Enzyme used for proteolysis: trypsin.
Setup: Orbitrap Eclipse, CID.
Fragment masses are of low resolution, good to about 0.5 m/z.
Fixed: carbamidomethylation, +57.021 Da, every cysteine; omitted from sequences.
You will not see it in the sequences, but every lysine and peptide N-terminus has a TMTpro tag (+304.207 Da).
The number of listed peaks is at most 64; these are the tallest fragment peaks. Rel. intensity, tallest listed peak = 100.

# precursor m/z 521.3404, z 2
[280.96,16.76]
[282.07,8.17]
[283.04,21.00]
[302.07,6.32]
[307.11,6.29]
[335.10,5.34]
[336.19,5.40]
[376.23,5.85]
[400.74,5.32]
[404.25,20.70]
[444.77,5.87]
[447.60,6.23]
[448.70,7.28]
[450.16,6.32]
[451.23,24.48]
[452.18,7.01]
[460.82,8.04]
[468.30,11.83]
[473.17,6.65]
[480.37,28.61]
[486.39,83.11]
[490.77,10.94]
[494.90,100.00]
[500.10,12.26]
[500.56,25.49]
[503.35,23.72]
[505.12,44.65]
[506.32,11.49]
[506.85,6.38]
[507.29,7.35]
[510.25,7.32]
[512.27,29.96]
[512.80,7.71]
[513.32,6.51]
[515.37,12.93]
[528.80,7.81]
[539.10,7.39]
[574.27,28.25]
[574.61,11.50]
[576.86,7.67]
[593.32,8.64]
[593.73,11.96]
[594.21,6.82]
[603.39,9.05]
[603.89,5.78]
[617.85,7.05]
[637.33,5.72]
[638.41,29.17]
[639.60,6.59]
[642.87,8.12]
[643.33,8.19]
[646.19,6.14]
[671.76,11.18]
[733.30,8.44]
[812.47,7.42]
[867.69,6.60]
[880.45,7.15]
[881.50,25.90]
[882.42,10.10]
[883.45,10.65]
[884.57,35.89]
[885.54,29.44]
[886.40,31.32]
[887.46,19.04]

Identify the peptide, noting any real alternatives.
VVAPPVR (0.99)

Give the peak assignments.
a1 376.23, b1 404.25, y4-NH3 451.23, y4-NH3 isotope 452.18, y4 468.30, b2 503.35, precursor-H2O²⁺ 512.27, b3 574.27, y6 638.41, y6 isotope 639.60, b6 867.69

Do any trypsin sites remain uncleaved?
No.